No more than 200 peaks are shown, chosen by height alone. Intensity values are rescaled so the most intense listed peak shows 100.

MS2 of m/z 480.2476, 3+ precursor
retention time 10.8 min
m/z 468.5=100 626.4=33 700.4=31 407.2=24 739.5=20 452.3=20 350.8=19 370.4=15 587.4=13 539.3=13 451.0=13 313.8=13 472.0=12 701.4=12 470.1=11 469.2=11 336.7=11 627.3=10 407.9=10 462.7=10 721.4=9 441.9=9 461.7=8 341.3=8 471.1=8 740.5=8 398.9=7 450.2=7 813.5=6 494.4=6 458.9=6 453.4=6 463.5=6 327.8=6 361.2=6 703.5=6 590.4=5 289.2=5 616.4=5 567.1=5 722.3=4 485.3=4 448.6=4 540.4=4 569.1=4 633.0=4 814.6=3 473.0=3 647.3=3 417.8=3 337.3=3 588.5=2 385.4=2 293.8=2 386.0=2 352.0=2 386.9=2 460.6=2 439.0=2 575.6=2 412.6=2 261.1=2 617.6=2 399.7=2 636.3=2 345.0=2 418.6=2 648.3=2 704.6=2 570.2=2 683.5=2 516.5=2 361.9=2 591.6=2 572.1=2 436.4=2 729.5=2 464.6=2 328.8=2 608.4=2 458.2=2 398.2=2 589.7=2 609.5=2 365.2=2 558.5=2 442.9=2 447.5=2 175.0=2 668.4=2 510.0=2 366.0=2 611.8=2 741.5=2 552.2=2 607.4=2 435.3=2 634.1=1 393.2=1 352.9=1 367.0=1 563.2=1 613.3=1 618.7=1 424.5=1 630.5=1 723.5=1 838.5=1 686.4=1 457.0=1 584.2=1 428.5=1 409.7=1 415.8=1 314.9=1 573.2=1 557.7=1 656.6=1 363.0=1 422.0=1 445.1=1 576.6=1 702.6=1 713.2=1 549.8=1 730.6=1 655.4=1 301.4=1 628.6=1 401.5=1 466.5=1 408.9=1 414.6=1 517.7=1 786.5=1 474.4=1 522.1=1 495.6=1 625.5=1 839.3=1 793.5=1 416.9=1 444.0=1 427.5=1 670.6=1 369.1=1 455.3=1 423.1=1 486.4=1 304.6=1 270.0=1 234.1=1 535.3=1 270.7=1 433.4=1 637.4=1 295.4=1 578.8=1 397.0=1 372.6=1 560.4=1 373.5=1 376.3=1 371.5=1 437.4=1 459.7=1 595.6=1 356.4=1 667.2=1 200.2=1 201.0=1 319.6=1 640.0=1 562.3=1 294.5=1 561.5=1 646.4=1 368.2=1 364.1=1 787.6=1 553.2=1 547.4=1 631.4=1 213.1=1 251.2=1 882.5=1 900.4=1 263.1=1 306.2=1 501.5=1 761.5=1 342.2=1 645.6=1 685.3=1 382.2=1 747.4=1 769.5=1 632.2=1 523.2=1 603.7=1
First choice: KGEANSILSSYNR
Confidence in the match: almost certain
Modifications: none
Elemental formula: C60H99N19O22
Bonds covered: 6 of 12
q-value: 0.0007
Protein match: Aconitate hydratase, mitochondrial (LEL_01456, A0A168KMZ8)
Position in protein: 469-481
Interpreted peaks: 626.4 is y5+ | 700.4 is b7+ | 407.2 is b8++ | 739.5 is y6+ | 452.3 is y3+ | 350.8 is b7++ | 370.4 is y6++ | 587.4 is b6+ | 539.3 is y4+ | 451.0 is b9++ | 313.8 is y5++ | 701.4 is b7+ iso1 | 721.4 is y6-H2O+ | 441.9 is b9-H2O++ | 740.5 is y6+ iso1 | 813.5 is b8+ | 494.4 is b10++ | 453.4 is y3+ iso1 | 289.2 is y2+ | 722.3 is y6-H2O+ iso1 | 540.4 is y4+ iso1 | 814.6 is b8+ iso1 | 588.5 is b6+ iso1

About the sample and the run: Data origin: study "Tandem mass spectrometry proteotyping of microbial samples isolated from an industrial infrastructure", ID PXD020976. Cell pellets lysed in LDS buffer with bead-beating, short SDS-PAGE migration, in-gel trypsin digestion, nanoLC C18 gradient, LTQ-Orbitrap XL MS/MS. Peptides were generated by digestion with trypsin. The fragment scans are low resolution (about ±0.5 m/z).